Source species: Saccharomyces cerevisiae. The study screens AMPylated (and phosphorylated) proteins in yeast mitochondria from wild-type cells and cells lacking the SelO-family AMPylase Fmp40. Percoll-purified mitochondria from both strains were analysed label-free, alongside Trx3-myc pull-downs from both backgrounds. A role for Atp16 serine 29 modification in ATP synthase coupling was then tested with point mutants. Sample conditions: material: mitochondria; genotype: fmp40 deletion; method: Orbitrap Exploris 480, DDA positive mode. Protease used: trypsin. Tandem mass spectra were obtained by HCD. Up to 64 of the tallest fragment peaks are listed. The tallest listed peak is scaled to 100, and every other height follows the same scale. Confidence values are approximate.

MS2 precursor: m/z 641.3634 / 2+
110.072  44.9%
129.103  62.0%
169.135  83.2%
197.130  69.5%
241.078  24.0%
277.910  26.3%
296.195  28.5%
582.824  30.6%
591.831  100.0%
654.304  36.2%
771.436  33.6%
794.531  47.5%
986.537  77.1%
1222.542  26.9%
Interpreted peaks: {"129.103": "y1-H2O", "169.135": "a2", "197.130": "b2", "296.195": "b3", "582.824": "y12-H2O++", "591.831": "y12++", "771.436": "y7", "986.537": "y10"}
Proposed sequence: VPVGGTPIKDNGK - probable, 90%
PTMs: none
Molecular formula: C56H96N16O18
Mass error: +2.6 ppm
Cleavages seen: 4 of 12
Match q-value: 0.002
Protein match: Protein SCO1, mitochondrial (SCO1, P23833)
Residues: 51-63
Organism: Saccharomyces cerevisiae
Observed mass: 1280.712 Da